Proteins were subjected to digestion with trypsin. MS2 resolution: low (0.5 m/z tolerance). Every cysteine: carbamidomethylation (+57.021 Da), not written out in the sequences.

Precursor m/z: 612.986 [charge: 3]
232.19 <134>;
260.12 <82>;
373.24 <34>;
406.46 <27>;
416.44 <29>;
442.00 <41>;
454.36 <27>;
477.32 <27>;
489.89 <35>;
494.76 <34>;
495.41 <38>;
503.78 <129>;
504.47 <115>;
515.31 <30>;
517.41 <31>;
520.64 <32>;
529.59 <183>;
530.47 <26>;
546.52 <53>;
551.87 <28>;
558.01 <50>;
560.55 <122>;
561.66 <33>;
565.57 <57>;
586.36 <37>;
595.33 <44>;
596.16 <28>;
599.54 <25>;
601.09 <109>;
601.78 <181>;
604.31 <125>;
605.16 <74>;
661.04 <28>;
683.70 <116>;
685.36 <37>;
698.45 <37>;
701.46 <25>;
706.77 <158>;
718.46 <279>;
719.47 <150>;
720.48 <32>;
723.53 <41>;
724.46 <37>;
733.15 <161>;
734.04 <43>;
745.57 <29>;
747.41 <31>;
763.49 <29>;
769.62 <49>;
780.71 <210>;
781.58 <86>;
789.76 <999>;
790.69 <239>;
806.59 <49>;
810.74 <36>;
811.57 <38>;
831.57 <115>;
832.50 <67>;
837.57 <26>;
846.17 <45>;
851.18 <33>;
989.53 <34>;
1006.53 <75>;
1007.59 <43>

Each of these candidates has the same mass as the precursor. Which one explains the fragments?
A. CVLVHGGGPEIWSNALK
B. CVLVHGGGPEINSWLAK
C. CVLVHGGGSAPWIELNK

B, i.e. CVLVHGGGPEINSWLAK.

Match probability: 99%
Assignments: 232.19 -> a2, 260.12 -> b2, 373.24 -> b3, 503.78 -> b10++, 517.41 -> y4, 529.59 -> y9++, 558.01 -> y10++, 560.55 -> b11++, 604.31 -> y5, 661.04 -> b13++, 683.70 -> y13++, 701.46 -> y6-NH3, 718.46 -> y6, 719.47 -> y6 13C, 723.53 -> b7, 733.15 -> y14++, 780.71 -> y15-H2O++, 789.76 -> y15++, 831.57 -> y7, 832.50 -> y7 13C, 1006.53 -> b10, 1007.59 -> b10 13C